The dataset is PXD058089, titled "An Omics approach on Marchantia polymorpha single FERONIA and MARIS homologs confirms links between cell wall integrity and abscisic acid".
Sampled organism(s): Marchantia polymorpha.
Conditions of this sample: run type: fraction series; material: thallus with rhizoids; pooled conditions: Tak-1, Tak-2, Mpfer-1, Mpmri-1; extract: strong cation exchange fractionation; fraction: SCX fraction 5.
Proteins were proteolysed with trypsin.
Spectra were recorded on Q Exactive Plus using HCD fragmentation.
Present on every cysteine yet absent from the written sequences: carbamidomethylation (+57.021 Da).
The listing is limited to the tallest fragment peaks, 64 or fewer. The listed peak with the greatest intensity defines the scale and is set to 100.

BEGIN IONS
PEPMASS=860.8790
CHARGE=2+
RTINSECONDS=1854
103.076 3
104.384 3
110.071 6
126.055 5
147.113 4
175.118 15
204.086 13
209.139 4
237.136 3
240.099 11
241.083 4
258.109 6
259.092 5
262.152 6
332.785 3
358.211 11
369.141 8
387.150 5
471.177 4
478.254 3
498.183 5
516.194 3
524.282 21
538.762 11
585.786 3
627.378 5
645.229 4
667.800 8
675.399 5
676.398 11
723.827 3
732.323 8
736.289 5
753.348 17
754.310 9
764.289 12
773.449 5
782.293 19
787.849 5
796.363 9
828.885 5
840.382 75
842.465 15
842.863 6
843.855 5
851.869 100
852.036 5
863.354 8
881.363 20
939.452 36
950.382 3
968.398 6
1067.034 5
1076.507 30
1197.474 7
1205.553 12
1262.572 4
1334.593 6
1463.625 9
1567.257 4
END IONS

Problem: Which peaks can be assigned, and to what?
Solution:
- 175.118: y1+ +R
- 262.152: y2+ +S
- 524.282: y4+ +YV
- 753.348: y7+ +GGD
- 840.382: y8+ +S
- 939.452: y9+ +V
- 1076.507: y10+ +H
- 538.762: y10++
- 1205.553: y11+ +E
- 1334.593: y12+ +E
- 667.800: y12++
- 1463.625: y13+ +E
- 732.323: y13++
- 258.109: b2+ +EQ
- 387.150: b3+ +E
- 516.194: b4+ +E
- 645.229: b5+ +E
- 782.293: b6+ +H
- 881.363: b7+ +V
- 968.398: b8+ +S
- 1197.474: b11+ +GGD
- 787.849: y14-NH3++
- 240.099: b2-H2O+
- 241.083: b2-NH3+
- 369.141: b3-H2O+
- 498.183: b4-H2O+
- 764.289: b6-H2O+
- 863.354: b7-H2O+
- 950.382: b8-H2O+
- 851.869: p-H2O++
- 209.139: internal-HV-CO
- 237.136: internal-HV
- 259.092: internal-EE
- 110.071: Imm-H

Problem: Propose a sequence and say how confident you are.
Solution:
#1 EQEEEHVSGGDYVSR	0.90

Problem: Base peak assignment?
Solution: m/z 851.869, ion p-H2O++, the whole peptide after loss of water.